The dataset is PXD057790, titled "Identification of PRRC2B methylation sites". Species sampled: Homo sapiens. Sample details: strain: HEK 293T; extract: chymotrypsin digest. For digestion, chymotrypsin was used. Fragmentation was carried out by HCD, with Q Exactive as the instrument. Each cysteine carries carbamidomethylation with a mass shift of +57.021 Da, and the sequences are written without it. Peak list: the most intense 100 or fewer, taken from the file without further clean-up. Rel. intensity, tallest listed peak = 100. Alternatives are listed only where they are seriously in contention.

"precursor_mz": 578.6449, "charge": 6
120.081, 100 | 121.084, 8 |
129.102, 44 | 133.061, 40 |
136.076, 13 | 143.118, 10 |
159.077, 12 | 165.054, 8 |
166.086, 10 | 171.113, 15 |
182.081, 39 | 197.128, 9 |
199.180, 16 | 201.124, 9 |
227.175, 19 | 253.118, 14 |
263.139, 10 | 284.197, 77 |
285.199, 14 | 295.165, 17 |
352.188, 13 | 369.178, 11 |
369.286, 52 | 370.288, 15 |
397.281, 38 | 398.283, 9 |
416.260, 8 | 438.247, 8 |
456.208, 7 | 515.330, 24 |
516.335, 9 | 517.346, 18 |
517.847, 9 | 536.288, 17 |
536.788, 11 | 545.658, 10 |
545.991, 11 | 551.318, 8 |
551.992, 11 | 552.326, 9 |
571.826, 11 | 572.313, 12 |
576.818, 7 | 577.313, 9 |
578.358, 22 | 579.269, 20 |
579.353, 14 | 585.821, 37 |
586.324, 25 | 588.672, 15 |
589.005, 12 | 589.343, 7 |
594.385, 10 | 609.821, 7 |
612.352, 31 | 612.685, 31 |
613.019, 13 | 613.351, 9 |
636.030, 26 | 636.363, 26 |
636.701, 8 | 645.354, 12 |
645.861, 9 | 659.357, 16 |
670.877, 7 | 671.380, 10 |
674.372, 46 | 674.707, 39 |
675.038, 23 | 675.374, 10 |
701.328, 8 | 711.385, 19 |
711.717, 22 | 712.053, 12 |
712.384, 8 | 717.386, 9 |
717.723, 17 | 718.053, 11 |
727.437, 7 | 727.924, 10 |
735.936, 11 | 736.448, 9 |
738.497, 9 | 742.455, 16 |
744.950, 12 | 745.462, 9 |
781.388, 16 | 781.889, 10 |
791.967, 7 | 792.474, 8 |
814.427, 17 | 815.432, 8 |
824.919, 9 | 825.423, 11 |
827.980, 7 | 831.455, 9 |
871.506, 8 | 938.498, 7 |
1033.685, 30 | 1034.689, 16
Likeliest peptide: KVTQDELKEVFEDAAEIRLVSKDGKSKGIAY - confident
Modifications: none
Chemical formula: C153H252N40O51
Calculated monoisotopic mass: 3465.8355 Da
Mass error: -2.8 ppm
Intensity explained: 43%
Cleavages seen: 13 of 30
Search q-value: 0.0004
Protein's organism: Homo sapiens
Neutral mass: 3465.826 Da
Ions assigned:
- imm. F, 120.081
- imm. F isotope, 121.084
- imm. Y, 136.076
- y1, 182.081
- y2, 253.118
- b9^2+, 536.288
- b9^2+ isotope, 536.788
- y15^3+, 545.658
- y15^3+ isotope, 545.991
- y5, 551.318
- b10-H2O^2+, 576.818
- b10^2+, 585.821
- b10^2+ isotope, 586.324
- y16^3+, 588.672
- y16^3+ isotope, 589.005
- y16^3+ 2nd isotope, 589.343
- y17^3+, 612.352
- y17^3+ isotope, 612.685
- y17^3+ 2nd isotope, 613.019
- y17^3+ 3rd isotope, 613.351
- y18^3+, 636.030
- y18^3+ isotope, 636.363
- y18^3+ 2nd isotope, 636.701
- b11^2+, 659.357
- y19^3+, 674.372
- y19^3+ isotope, 674.707
- y19^3+ 2nd isotope, 675.038
- y19^3+ 3rd isotope, 675.374
- y20^3+, 717.386
- y20^3+ isotope, 717.723
- y20^3+ 2nd isotope, 718.053
- b13^2+, 781.388
- b13^2+ isotope, 781.889
- b7, 814.427
- b7 isotope, 815.432
- y9, 938.498